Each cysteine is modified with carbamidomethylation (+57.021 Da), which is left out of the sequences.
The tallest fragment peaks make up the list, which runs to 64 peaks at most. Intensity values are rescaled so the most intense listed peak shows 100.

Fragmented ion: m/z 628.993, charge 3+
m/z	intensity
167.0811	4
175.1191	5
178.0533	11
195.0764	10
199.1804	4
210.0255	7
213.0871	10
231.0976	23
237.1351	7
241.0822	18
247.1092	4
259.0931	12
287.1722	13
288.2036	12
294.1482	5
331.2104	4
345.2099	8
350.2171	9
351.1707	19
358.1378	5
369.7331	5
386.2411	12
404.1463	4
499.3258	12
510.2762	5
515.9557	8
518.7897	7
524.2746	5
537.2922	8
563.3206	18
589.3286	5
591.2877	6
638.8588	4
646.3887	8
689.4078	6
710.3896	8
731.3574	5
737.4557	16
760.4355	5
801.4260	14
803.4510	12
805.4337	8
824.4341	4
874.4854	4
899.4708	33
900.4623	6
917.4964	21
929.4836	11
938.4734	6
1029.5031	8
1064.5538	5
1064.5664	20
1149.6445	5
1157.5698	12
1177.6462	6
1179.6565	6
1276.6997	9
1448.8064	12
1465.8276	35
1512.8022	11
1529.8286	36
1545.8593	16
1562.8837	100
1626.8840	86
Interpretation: EEPPRPLQNNFIVGM[+15.9949]K
Chance of being right: 99%
Not ruled out: none found
Elemental formula: C83H133N23O25S
Share of listed intensity explained: 59%
Backbone bonds with an ion: 8 of 15
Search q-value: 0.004
Source protein: Scm polycomb group protein like 2 (Scml2, B1AVB3)
Position in protein: 139-154
Species: Mus musculus
Measured neutral mass: 1883.957 Da
Order not fixed by the main ion series: P4-Q8, I12-V13, M15-K16
Interpreted peaks:
ion	m/z
y(14)-CH4SO	1562.8837
y(14)	1626.8840
y(13)	1529.8286
y(13)-CH4SO	1465.8276
a(2)	231.0976
y(3)	351.1707
y(5)	563.3206
b(2)-H2O	241.0822
b(7)-H2O	801.4260
y(3)-CH4SO	287.1722
y(4)-CH4SO	386.2411
y(5)-CH4SO	499.3258
b(10)-H2O	1157.5698
b(2)	259.0931
y(13)-NH3	1512.8022
b(8)-H2O	929.4836
y(6)-CH4SO	646.3887
y(14)-NH3++	805.4337
y(6)	710.3896
b(5)-H2O	591.2877
internal PPRPLQ	689.4078
y(8)	938.4734
y(7)-CH4SO	760.4355
y(2)	294.1482
y(7)	824.4341

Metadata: Species sampled: Mus musculus. The sample: strain: EGFP-SSC cell line; material: spermatogonial stem cell lysate; treatment: H3K9me2 peptide bait; time: 48 h differentiation co-culture; extract: biotin-streptavidin peptide pull-down, on-bead digest. The protease here was trypsin. MS instrument: Orbitrap Fusion Lumos. Multiply charged fragments may be listed at their singly charged m/z, since the data were charge-deconvoluted.